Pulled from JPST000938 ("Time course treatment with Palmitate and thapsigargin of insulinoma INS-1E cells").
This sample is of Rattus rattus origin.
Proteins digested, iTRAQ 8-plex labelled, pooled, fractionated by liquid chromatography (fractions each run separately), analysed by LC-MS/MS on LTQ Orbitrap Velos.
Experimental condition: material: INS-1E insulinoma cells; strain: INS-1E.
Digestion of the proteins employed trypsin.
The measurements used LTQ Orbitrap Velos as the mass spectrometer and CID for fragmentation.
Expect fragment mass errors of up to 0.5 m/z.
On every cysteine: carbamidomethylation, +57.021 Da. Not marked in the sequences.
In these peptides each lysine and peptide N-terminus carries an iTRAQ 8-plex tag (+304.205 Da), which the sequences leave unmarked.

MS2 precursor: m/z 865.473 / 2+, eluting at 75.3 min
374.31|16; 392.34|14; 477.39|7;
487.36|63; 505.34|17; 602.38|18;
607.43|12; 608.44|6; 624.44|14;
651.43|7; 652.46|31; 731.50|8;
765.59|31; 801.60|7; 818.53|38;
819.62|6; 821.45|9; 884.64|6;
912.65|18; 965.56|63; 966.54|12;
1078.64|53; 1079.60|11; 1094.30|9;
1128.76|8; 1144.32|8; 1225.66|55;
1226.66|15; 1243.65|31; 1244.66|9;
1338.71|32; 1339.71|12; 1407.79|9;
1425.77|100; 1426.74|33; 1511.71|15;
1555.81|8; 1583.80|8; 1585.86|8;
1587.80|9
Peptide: SLFLFSEDNVVR, probability 99%
Calculated monoisotopic mass: 1728.9353 Da
Cleavages seen: 9 of 11
From protein: Voltage-dependent P/Q-type calcium channel subunit alpha-1A (Cacna1a, P54282)
Stretches of unproven order: N9-V11
Peak labels: 392.34 (b1); 477.39 (a2); 487.36 (y4); 505.34 (b2); 602.38 (y5); 624.44 (a3); 652.46 (b3); 731.50 (y6); 765.59 (b4); 801.60 (y7-NH3); 818.53 (y7); 819.62 (y7 isotope); 884.64 (a5); 912.65 (b5); 965.56 (y8); 966.54 (y8 isotope); 1078.64 (y9); 1079.60 (y9 isotope); 1128.76 (b7); 1225.66 (y10); 1226.66 (y10 isotope); 1243.65 (b8); 1244.66 (b8 isotope); 1338.71 (y11); 1555.81 (b11)